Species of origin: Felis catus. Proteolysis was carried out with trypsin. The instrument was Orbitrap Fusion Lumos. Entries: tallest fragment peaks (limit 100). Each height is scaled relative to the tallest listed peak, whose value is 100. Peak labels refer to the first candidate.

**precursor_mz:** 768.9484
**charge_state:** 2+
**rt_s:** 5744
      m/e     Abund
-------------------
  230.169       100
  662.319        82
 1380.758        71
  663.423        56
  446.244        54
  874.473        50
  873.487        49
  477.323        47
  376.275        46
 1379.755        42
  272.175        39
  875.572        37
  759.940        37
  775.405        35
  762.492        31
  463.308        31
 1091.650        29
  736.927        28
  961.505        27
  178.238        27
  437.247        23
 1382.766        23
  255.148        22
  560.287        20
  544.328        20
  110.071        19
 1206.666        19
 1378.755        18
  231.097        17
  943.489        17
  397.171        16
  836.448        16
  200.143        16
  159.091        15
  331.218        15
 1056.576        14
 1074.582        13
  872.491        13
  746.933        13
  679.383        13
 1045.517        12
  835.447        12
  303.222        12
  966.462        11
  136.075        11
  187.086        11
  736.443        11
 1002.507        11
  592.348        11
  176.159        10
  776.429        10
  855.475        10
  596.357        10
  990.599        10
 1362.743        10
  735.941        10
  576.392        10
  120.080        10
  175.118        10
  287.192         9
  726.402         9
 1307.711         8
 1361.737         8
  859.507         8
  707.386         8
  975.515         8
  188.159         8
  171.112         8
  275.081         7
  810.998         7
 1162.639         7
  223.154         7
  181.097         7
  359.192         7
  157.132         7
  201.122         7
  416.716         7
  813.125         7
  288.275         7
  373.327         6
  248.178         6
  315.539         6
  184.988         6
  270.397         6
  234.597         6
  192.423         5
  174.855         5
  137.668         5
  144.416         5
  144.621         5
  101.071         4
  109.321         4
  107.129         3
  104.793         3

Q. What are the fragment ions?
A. intact tag = 230.169; a1 = 303.222; b1 = 331.218; y1 = 376.275; b2 = 446.244; y2 = 463.308; y3 = 576.392; b4 = 662.319; y4 = 663.423; precursor-H2O^2 = 759.940; y5 = 762.492; b5 = 775.405; b6 = 874.473; y6 = 875.572; b7-H2O = 943.489; b7 = 961.505; y7 = 990.599; b8-H2O = 1056.576; b8 = 1074.582; y8 = 1091.650; y9 = 1206.666

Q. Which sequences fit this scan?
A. [TMT6plex]-TDTDLVSLSK[TMT6plex]
Confidence in the match: near certain, 99%

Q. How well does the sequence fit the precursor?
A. We calculate m/z 768.9479, so the error is +0.7 ppm.

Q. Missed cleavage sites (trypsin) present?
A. It has none.

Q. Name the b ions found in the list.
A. b1, b2, b4, b5, b6, b7 and b8.

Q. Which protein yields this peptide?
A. Uncharacterized protein (A0ABI7Y2R3), residues 40 to 49; number of other genes with the same peptide: 1.